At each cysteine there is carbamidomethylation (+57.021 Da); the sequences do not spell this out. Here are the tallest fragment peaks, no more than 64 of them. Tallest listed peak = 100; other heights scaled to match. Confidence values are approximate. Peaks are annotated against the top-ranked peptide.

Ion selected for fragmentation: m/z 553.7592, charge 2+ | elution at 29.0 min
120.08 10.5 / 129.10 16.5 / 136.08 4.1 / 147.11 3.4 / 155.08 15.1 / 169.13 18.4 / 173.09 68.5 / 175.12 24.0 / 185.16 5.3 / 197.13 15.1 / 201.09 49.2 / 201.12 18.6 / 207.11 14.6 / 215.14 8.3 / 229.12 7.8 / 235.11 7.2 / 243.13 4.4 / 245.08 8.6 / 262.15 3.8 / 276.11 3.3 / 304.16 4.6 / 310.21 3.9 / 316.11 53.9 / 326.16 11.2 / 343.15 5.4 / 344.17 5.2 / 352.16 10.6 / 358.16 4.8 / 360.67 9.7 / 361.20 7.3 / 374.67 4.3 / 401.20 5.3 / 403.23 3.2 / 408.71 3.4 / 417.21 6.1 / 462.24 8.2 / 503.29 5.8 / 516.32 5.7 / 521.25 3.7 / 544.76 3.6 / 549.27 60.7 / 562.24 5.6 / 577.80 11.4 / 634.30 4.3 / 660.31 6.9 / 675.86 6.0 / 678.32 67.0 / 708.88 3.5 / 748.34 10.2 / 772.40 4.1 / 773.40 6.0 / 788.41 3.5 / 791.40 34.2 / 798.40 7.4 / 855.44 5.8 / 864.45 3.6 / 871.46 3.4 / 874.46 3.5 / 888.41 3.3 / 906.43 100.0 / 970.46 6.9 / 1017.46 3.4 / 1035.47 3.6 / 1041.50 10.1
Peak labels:
ion	m/z
y1 +R	175.12
y2 +W	361.20
y3 +T	462.24
y4 +S	549.27
y5 +E	678.32
y6 +L	791.40
y7 +D	906.43
y8 +E	1035.47
b2 +AE	201.09
b3 +D	316.11
y2-NH3	344.17
y5-H2O	660.31
y7-H2O	888.41
y8-H2O	1017.46
a2	173.09
DL-CO internal	201.12
LE-CO internal	215.14
DL internal	229.12
LE internal	243.13
ED internal	245.08
EDL internal	358.16
Suggested sequence: AEDLESTWR
Estimated confidence: 0.99
Could also be: n/a
Molecular formula: C47H71N13O18; Theoretical neutral mass: 1105.5040 Da; Mass error: -0.1 ppm; Backbone bonds with an ion: 8 of 8; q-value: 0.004; Precursor neutral mass: 1105.504 Da; Stretches of unproven order: none

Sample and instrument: Biological source: Caenorhabditis elegans. Sample conditions: material: embryos; treatment: heat stress (26 °C); extract: GFP-Trap immunoprecipitation. The proteins had been digested by trypsin. Instrument and fragmentation method: Orbitrap Exploris 480, HCD.